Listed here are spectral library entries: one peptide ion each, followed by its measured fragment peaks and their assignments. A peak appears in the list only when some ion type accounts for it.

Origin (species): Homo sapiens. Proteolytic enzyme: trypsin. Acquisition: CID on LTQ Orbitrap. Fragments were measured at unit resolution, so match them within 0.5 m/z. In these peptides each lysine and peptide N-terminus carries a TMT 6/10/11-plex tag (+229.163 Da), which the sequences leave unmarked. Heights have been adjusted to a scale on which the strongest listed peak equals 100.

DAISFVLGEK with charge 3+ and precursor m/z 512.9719
338.27 10 y4++
376.16 13 y1
377.20 2 y1 13C
431.83 33 b6++
488.40 100 b7++
505.29 17 y2
529.13 3 b3
544.29 4 y3-H2O
545.30 1 y3-H2O 13C
562.30 62 y3
563.30 11 y3 13C
581.40 26 b9++
675.29 7 y4
763.25 5 b5
764.43 2 b5 13C
862.37 16 b6
863.39 10 b6 13C
Reliability: 99%

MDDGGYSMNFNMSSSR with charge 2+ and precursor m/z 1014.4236
333.05 4 a1
361.23 4 b1
436.13 3 y4
476.07 24 b2
591.22 61 b3
705.45 5 b5
828.26 4 y7
840.44 8 a6
868.26 11 b6
942.39 5 y8
955.44 4 b7
1005.42 7 parent-H2O++
1073.45 10 y9
1086.56 5 b8
1160.50 15 y10
1200.60 8 b9
1323.39 4 y11
1347.46 8 b10
1419.47 4 y13-H2O
1437.57 100 y13
1438.46 26 y13 13C
1461.35 5 b11
1534.47 5 y14-H2O
1552.55 20 y14
1553.52 4 y14 13C
1667.44 5 y15
1853.76 3 b15
Reliability: 99%

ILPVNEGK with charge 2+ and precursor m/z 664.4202
315.22 12 a1
343.17 35 b1
376.26 10 y1
428.34 5 a2
433.25 19 y2
436.75 3 y6++
456.30 50 b2
457.40 4 b2 13C
493.23 4 y7++
652.40 15 b4
658.22 7 y4-H2O
676.41 9 y4
775.45 4 y5
872.67 100 y6
895.66 13 b6
985.71 40 y7
Reliability: 99%